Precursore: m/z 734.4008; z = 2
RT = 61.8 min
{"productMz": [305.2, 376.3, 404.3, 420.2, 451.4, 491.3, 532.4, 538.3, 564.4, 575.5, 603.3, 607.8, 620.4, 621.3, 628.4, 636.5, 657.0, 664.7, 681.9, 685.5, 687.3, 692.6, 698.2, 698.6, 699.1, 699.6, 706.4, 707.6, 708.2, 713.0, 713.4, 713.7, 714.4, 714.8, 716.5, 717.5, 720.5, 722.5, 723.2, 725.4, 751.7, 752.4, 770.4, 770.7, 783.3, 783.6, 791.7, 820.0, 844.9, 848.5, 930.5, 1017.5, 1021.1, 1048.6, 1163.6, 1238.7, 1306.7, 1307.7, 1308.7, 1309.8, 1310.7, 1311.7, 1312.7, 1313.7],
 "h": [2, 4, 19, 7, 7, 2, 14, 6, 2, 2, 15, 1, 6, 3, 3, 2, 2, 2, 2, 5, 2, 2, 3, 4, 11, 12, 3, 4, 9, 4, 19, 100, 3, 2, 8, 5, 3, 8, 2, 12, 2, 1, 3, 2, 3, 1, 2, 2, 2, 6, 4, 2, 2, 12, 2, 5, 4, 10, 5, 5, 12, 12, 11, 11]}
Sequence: [+304.2071]-DAEYFSK[+304.2071]
Confidence in the match: 0.90
Modifications: a TMTpro tag on the N-terminus and a TMTpro tag on K7
Monoisotopic mass: 1466.7902 Da
Mass error: -2.2 ppm
Share of listed intensity explained: 20%
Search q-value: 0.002
Protein match: FAD-dependent oxidoreductase (KY5_5986c, A0A291QHP9)
Protein's organism: Streptomyces formicae
Order not shown by the fragments: none
Fragment assignments:
b3-NH3	603.3
y6	1048.6
precursor-H2O²⁺	725.4
b1	420.2
y1	451.4
y4	848.5
b3	620.4
y2	538.3
y3	685.5
b5	930.5
b3 M+1	621.3
b4	783.3
b6	1017.5
b2	491.3

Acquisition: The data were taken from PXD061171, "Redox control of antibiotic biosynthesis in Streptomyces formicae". The origin of the sample is Streptomyces formicae. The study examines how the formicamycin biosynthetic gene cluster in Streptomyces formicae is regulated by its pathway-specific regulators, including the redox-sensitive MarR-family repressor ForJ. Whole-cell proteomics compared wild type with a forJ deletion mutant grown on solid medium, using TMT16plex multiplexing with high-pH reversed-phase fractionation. Sample conditions: material: whole-cell biomass; medium: SFM agar; time: 5 days growth. Proteins were cut into peptides with trypsin. Run on Orbitrap Eclipse, fragmented with CID. Fragment masses are of low resolution, good to about 0.5 m/z.